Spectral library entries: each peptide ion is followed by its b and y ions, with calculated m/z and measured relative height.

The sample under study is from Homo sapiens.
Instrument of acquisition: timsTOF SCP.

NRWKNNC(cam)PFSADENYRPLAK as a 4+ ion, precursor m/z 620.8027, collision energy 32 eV
271.151 (291) [b2]
331.234 (333) [y3]
407.209 (619) [b6++]
428.287 (403) [y4]
431.251 (352) [y7++]
457.231 (183) [b3]
487.225 (169) [b7++]
495.772 (328) [y8++]
535.751 (455) [b8++]
553.285 (370) [y9++]
584.388 (310) [y5]
585.326 (220) [b4]
588.804 (328) [y10++]
609.285 (230) [b9++]
632.320 (544) [y11++]
652.801 (436) [b10++]
699.369 (441) [b5]
705.854 (474) [y12++]
745.833 (431) [b12++]
747.451 (305) [y6]
754.381 (999) [y13++]
810.355 (258) [b13++]
813.411 (197) [b6]
834.396 (267) [y14++]
861.494 (300) [y7]
973.442 (225) [b7]
990.537 (216) [y8]
1105.564 (235) [y9]
1176.601 (141) [y10]

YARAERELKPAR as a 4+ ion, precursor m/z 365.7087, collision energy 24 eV
246.156 (799) [y2]
343.209 (756) [y3]
357.219 (591) [y6++]
374.198 (773) [b6++]
391.209 (295) [b3]
435.269 (999) [y7++]
438.720 (678) [b7++]
471.304 (504) [y4]
495.262 (591) [b8++]
535.309 (599) [y9++]
559.309 (791) [b9++]
584.388 (460) [y5]
591.289 (182) [b5]
713.430 (278) [y6]

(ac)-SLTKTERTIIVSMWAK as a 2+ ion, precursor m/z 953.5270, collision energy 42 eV
404.229 (422) [y3]
535.270 (311) [y4]
573.324 (488) [b5]
622.302 (599) [y5]
702.367 (877) [b6]
721.370 (699) [y6]
834.454 (466) [y7]
858.468 (999) [b7]

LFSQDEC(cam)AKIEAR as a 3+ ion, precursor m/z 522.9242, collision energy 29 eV
246.156 (509) [y2]
348.192 (803) [b3]
375.199 (999) [y3]
424.226 (127) [y7++]
476.250 (470) [b4]
488.283 (539) [y4]
488.748 (470) [y8++]
546.261 (715) [y9++]
610.290 (696) [y10++]
616.378 (392) [y5]
653.806 (803) [y11++]
661.308 (431) [b11++]
687.415 (313) [y6]
720.320 (490) [b6]
727.341 (696) [y12++]
847.445 (470) [y7]
976.488 (382) [y8]
1091.515 (411) [y9]

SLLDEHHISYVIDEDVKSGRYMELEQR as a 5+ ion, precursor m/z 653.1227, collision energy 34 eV
303.178 (267) [y2]
416.701 (485) [b7++]
429.234 (415) [b4]
432.220 (386) [y3]
484.729 (445) [y7++]
516.759 (564) [b9++]
545.304 (504) [y4]
591.290 (524) [y9++]
598.291 (504) [b10++]
634.806 (336) [y10++]
674.347 (514) [y5]
695.336 (702) [b6]
698.854 (999) [y11++]
748.388 (801) [y12++]
805.387 (218) [y6]
805.901 (425) [y13++]
826.402 (465) [b14++]
832.395 (950) [b7]
870.423 (366) [y14++]
927.936 (425) [y15++]
968.451 (583) [y7]
984.478 (475) [y16++]
1294.643 (326) [b11]

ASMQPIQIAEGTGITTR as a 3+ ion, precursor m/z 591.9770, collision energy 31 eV
290.117 (712) [b3]
377.214 (436) [y3]
418.175 (308) [b4]
490.298 (680) [y4]
509.780 (999) [y10++]
515.228 (606) [b5]
547.320 (924) [y5]
628.312 (712) [b6]
630.351 (584) [y12++]
648.367 (468) [y6]
705.389 (903) [y7]
756.371 (988) [b7]
834.432 (531) [y8]
851.943 (712) [y16++]
869.455 (425) [b8]
905.469 (213) [y9]
1227.604 (457) [b12]

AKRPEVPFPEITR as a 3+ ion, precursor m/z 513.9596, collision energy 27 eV
227.150 (206) [b4++]
308.177 (184) [y5++]
341.206 (358) [b6++]
356.240 (76) [b3]
389.251 (168) [y3]
389.732 (101) [b7++]
430.237 (292) [y7++]
453.293 (79) [b4]
463.266 (371) [b8++]
518.293 (228) [y4]
582.336 (155) [b5]
615.346 (999) [y5]
681.404 (457) [b6]
683.380 (276) [b12++]
762.414 (152) [y6]
859.467 (140) [y7]
925.525 (32) [b8]

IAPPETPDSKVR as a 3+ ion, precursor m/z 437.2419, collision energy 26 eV
201.645 (999) [y3++]
245.161 (702) [y4++]
274.187 (972) [y2]
302.674 (450) [y5++]
351.201 (819) [y6++]
401.725 (999) [y7++]
402.282 (369) [y3]
489.314 (558) [y4]
514.772 (837) [y9++]
563.299 (450) [y10++]
604.341 (558) [y5]
701.394 (900) [y6]
802.442 (513) [y7]
931.484 (693) [y8]
1028.537 (441) [y9]

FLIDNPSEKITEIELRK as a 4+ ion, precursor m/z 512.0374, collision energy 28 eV
261.160 (999) [b2]
416.298 (679) [y3]
489.271 (320) [b4]
603.314 (813) [b5]
658.425 (946) [y5]
721.914 (879) [y12++]
888.515 (719) [y7]

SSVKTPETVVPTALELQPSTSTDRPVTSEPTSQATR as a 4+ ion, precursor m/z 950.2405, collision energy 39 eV
252.145 (134) [b5++]
347.204 (560) [y3]
402.235 (268) [b4]
415.716 (975) [b8++]
465.251 (999) [b9++]
503.282 (597) [b5]
514.785 (463) [b10++]
563.311 (792) [b11++]
613.835 (682) [b12++]
649.354 (548) [b13++]
705.896 (426) [b14++]
715.373 (816) [y13++]
729.378 (707) [b7]
760.395 (573) [y7]
770.417 (585) [b15++]
823.411 (487) [y15++]
826.959 (292) [b16++]
830.425 (292) [b8]
866.927 (548) [y16++]
890.988 (597) [b17++]
917.451 (524) [y17++]
929.494 (914) [b9]
1009.493 (439) [y19++]
1028.562 (426) [b10]
1073.522 (840) [y20++]
1130.064 (755) [y21++]

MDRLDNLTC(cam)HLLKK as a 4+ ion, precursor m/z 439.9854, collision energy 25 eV
275.208 (515) [y2]
319.721 (999) [y5++]
388.292 (610) [y3]
403.176 (431) [b3]
450.260 (725) [y7++]
621.337 (599) [y10++]
631.287 (589) [b5]
638.435 (431) [y5]
745.330 (389) [b6]
798.465 (200) [y6]
899.513 (662) [y7]